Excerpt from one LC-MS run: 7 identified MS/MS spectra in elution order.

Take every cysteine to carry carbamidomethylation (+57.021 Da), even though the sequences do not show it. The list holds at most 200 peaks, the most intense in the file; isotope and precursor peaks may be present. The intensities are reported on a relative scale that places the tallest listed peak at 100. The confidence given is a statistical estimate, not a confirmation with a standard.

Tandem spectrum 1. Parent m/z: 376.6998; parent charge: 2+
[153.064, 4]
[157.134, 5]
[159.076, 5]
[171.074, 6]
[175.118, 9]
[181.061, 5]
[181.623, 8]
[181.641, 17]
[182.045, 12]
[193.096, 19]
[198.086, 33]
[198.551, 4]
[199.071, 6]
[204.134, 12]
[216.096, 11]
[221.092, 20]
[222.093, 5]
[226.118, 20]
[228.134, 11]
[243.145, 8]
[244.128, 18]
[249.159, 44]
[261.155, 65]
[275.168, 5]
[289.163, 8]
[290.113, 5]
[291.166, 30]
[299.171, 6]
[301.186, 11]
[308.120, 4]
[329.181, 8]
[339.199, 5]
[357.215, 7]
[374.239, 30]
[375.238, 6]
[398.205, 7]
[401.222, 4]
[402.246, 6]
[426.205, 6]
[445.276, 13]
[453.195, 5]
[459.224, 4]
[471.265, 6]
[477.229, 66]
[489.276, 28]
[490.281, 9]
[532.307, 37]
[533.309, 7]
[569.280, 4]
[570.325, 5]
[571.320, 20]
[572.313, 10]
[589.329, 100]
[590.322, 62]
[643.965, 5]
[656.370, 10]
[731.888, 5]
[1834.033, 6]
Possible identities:
1. YGSALNK (0.99)
Ions assigned: {"159.08": "internal SA", "193.10": "a2", "198.09": "internal GSA-H2O", "216.10": "internal GSA", "221.09": "b2", "222.09": "b2 iso1", "228.13": "internal LN", "243.15": "y2-H2O", "244.13": "y2-NH3", "261.16": "y2", "290.11": "b3-H2O", "299.17": "internal ALN", "308.12": "b3", "329.18": "internal GSAL", "357.22": "y3-NH3", "374.24": "y3", "445.28": "y4", "532.31": "y5", "533.31": "y5 iso1", "571.32": "y6-H2O", "589.33": "y6"}

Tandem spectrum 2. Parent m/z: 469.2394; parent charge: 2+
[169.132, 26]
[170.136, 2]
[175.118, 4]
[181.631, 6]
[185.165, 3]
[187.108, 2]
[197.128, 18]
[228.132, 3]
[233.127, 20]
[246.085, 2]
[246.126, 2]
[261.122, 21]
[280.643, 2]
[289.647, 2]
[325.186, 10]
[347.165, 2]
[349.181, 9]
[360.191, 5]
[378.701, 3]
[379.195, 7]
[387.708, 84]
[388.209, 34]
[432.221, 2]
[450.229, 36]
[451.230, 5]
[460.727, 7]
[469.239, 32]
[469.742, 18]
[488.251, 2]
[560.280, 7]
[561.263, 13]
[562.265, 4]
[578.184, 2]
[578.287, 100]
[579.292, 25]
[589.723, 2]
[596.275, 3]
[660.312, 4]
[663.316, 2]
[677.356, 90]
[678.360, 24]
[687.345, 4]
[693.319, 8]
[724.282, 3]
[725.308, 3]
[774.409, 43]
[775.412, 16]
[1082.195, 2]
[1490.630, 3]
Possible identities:
1. YPVQTSSR (0.99)
Ions assigned: {"169.13": "internal PV-CO", "170.14": "internal PV-CO iso1", "175.12": "y1", "197.13": "internal PV", "228.13": "internal VQ", "233.13": "a2", "261.12": "b2", "280.64": "y5-H2O^2+", "289.65": "y5^2+", "325.19": "internal PVQ", "349.18": "y3", "360.19": "b3", "378.70": "y7-H2O^2+", "379.20": "y7-NH3^2+", "387.71": "y7^2+", "388.21": "y7^2+ iso1", "432.22": "y4-H2O", "450.23": "y4", "451.23": "y4 iso1", "460.73": "precursor-NH3^2+", "469.24": "precursor^2+", "469.74": "precursor^2+ iso1", "488.25": "b4", "560.28": "y5-H2O", "561.26": "y5-NH3", "562.27": "y5-NH3 iso1", "578.29": "y5", "579.29": "y5 iso1", "677.36": "y6", "678.36": "y6 iso1", "774.41": "y7", "775.41": "y7 iso1"}

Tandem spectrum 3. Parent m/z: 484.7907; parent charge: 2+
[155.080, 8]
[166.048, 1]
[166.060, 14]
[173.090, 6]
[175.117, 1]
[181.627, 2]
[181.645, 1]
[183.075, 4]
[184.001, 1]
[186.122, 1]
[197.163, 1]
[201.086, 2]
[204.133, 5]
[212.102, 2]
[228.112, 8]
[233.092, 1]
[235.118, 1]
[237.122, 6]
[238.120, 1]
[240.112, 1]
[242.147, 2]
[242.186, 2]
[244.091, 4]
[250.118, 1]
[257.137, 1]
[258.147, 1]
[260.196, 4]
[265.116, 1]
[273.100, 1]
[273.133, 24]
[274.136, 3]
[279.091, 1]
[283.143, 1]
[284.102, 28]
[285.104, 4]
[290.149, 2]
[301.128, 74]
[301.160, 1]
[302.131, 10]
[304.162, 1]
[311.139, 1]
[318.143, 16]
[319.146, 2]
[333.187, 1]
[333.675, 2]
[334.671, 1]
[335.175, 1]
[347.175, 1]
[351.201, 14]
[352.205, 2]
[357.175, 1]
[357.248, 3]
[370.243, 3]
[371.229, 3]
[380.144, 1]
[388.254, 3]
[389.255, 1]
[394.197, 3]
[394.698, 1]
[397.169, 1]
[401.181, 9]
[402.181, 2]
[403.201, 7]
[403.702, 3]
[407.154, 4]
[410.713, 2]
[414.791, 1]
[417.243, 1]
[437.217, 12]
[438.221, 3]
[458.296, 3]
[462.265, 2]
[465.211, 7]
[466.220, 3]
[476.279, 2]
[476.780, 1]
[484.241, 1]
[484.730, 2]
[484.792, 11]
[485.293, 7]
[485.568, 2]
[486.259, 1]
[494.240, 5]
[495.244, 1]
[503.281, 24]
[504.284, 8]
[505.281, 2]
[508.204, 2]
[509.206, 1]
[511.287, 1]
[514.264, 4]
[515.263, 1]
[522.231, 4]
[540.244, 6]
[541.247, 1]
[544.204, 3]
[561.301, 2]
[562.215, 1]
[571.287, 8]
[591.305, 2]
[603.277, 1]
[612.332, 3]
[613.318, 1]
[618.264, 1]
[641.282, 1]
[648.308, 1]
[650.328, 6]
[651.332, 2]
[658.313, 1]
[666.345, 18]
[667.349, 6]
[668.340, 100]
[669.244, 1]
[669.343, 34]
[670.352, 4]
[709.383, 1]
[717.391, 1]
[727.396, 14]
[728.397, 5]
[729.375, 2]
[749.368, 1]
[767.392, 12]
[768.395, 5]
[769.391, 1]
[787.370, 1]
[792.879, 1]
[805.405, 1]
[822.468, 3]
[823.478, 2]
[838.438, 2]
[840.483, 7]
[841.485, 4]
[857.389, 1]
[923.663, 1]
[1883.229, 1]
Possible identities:
1. KLGPDTPIK (0.90)
Ions assigned: {"242.19": "b2", "260.20": "y2", "357.25": "y3", "458.30": "y4", "476.28": "precursor-NH3^2+", "476.78": "precursor-NH3^2+ iso1", "484.79": "precursor^2+", "485.29": "precursor^2+ iso1", "511.29": "b5", "612.33": "b6", "709.38": "b7", "727.40": "y7", "728.40": "y7 iso1", "822.47": "b8", "823.48": "b8 iso1", "840.48": "y8", "841.49": "y8 iso1"}
Likely also present: YHPGYFGK, charge 2, m/z 484.73; its peaks: y2 204.13, b2 301.13, y3 351.20, y4 514.26, y5 571.29, b5 618.26, y6 668.34

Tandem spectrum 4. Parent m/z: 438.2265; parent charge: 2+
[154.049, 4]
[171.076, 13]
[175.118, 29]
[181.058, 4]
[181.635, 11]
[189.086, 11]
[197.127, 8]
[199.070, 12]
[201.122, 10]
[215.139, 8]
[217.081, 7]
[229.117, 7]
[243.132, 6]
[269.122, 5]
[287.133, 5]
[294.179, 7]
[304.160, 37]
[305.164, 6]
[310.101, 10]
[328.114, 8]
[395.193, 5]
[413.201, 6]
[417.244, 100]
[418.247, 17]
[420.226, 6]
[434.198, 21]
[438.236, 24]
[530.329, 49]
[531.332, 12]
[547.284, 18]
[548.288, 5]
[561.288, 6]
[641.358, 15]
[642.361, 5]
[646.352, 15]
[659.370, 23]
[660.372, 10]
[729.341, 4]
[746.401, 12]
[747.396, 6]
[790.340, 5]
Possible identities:
1. ESEILER (0.99)
Ions assigned: {"175.12": "y1", "189.09": "a2", "199.07": "b2-H2O", "215.14": "internal EI-CO", "217.08": "b2", "243.13": "internal EI", "287.13": "y2-NH3", "304.16": "y2", "305.16": "y2 iso1", "328.11": "b3-H2O", "417.24": "y3", "418.25": "y3 iso1", "530.33": "y4", "531.33": "y4 iso1", "641.36": "y5-H2O", "642.36": "y5-H2O iso1", "659.37": "y5", "660.37": "y5 iso1", "746.40": "y6"}

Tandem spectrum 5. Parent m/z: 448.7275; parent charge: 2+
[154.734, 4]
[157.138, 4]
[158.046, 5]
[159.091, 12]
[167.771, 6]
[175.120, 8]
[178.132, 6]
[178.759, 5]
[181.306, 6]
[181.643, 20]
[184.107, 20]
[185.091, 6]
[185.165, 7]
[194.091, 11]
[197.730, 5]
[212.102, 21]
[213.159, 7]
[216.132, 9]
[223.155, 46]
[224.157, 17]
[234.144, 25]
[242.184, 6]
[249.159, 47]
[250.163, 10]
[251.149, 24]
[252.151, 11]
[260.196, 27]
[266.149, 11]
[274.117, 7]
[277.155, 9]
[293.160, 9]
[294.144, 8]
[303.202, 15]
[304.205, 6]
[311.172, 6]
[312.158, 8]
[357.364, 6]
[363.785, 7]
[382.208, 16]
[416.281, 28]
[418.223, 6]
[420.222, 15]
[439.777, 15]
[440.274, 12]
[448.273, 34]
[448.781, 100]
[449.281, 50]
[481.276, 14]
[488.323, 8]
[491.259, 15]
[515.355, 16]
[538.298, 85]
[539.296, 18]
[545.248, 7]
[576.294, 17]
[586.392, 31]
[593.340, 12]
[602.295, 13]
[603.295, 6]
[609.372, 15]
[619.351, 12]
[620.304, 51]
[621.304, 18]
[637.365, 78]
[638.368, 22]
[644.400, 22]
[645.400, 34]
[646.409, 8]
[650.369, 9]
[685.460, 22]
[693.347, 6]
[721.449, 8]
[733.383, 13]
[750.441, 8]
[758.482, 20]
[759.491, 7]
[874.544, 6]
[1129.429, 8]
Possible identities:
1. YIEAWSK (0.99)
Ions assigned: {"159.09": "imm W", "216.13": "y2-H2O", "234.14": "y2", "249.16": "a2", "250.16": "a2 iso1", "277.16": "b2", "420.22": "y3", "491.26": "y4", "602.30": "y5-H2O", "603.30": "y5-H2O iso1", "620.30": "y5", "621.30": "y5 iso1", "733.38": "y6"}

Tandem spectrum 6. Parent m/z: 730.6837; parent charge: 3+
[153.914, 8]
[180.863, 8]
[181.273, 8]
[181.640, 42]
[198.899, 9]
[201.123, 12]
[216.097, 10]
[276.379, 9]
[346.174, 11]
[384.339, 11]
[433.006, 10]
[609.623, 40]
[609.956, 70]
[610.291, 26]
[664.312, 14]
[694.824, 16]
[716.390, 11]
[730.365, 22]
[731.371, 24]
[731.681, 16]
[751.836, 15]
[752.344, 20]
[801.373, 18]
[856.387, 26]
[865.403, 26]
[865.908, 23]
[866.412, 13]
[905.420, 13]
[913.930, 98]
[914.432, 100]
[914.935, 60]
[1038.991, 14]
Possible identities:
1. LSYPGAVNLDNIDDENERR (0.90)
Ions assigned: {"201.12": "b2", "346.17": "b3-H2O", "609.62": "y16^3+", "609.96": "y16^3+ iso1", "610.29": "y16^3+ iso2", "694.82": "y11^2+", "751.84": "y12^2+", "752.34": "y12^2+ iso1", "801.37": "y13^2+", "856.39": "y15-H2O^2+", "865.40": "y15^2+", "865.91": "y15^2+ iso1", "866.41": "y15^2+ iso2", "905.42": "y16-NH3^2+", "913.93": "y16^2+", "914.43": "y16^2+ iso1", "914.94": "y16^2+ iso2", "1038.99": "y18^2+"}

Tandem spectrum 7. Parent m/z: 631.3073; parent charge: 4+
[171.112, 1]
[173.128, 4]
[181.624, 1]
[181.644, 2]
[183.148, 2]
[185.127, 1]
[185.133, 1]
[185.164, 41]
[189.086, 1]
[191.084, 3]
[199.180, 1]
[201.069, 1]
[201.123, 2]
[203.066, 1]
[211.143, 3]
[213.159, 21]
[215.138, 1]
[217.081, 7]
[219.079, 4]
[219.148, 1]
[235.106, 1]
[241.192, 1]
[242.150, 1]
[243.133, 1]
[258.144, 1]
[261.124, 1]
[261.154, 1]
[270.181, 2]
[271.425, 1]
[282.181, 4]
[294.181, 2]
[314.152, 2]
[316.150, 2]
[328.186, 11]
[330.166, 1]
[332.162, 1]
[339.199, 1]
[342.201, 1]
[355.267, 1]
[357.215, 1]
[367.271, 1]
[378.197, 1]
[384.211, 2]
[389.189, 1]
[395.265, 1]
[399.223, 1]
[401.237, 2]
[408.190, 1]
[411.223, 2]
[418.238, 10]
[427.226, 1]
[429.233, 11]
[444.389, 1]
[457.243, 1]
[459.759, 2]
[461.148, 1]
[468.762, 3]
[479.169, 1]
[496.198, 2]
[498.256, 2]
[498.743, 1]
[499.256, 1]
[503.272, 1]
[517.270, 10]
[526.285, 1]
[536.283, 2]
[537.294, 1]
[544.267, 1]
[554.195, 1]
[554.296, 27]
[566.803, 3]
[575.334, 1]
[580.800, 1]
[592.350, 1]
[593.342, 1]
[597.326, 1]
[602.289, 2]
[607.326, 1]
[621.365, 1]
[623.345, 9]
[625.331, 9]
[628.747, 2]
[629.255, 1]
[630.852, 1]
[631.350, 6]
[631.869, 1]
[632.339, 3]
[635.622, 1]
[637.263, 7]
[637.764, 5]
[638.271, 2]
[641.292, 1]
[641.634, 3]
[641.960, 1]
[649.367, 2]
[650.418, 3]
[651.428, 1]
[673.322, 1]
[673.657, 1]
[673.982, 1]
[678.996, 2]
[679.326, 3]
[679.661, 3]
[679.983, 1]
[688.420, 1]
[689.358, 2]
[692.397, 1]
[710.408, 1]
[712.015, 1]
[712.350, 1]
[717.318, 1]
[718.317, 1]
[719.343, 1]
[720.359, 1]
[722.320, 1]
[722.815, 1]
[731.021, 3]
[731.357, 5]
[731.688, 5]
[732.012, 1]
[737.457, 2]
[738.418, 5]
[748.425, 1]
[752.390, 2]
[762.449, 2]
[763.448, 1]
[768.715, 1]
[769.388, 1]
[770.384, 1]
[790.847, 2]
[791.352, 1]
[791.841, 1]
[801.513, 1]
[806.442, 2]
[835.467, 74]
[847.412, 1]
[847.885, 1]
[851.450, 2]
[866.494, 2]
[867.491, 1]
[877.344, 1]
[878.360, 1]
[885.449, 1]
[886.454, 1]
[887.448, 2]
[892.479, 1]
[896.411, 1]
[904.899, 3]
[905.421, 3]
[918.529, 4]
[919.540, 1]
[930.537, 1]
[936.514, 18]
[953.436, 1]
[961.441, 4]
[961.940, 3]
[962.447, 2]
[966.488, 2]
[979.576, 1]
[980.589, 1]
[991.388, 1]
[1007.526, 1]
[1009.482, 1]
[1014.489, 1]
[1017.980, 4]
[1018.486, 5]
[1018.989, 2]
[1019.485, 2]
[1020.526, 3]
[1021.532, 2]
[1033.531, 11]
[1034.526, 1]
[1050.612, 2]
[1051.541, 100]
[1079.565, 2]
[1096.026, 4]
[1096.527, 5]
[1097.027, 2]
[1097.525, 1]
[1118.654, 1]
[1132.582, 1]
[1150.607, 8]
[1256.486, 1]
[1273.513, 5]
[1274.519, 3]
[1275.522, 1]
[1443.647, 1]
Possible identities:
1. MSIGVLIDLHGLPGGANCDSHSGSK (0.90)
Ions assigned: {"191.08": "a2", "201.07": "b2-H2O", "219.08": "b2", "314.15": "b3-H2O", "332.16": "b3", "378.20": "y4", "389.19": "b4", "496.20": "y9^2+", "602.29": "y6", "628.75": "y13-NH3^2+", "629.26": "y13-NH3^2+ iso1", "637.26": "y13^2+", "637.76": "y13^2+ iso1", "638.27": "y13^2+ iso2", "641.29": "y19^3+", "679.00": "y20^3+", "679.33": "y20^3+ iso1", "679.66": "y20^3+ iso2", "712.02": "y21^3+", "712.35": "y21^3+ iso1", "717.32": "y7", "718.32": "y7 iso1", "722.32": "y15^2+", "731.02": "y22^3+", "731.36": "y22^3+ iso1", "731.69": "y22^3+ iso2", "768.72": "y23^3+", "790.85": "y16^2+", "791.35": "y16^2+ iso1", "877.34": "y8", "904.90": "y18^2+", "961.44": "y19^2+", "961.94": "y19^2+ iso1", "962.45": "y19^2+ iso2", "991.39": "y9", "1017.98": "y20^2+", "1018.49": "y20^2+ iso1", "1018.99": "y20^2+ iso2", "1019.49": "y20^2+ iso3", "1096.03": "y22^2+", "1096.53": "y22^2+ iso1", "1097.03": "y22^2+ iso2", "1097.53": "y22^2+ iso3", "1256.49": "y13-NH3", "1273.51": "y13", "1274.52": "y13 iso1", "1275.52": "y13 iso2"}

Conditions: Sample species: Saccharomyces cerevisiae. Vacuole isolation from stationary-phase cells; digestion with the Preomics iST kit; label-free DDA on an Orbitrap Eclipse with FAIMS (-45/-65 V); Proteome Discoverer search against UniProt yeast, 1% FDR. The protease here was trypsin. How were the spectra acquired? On Orbitrap Eclipse, using HCD.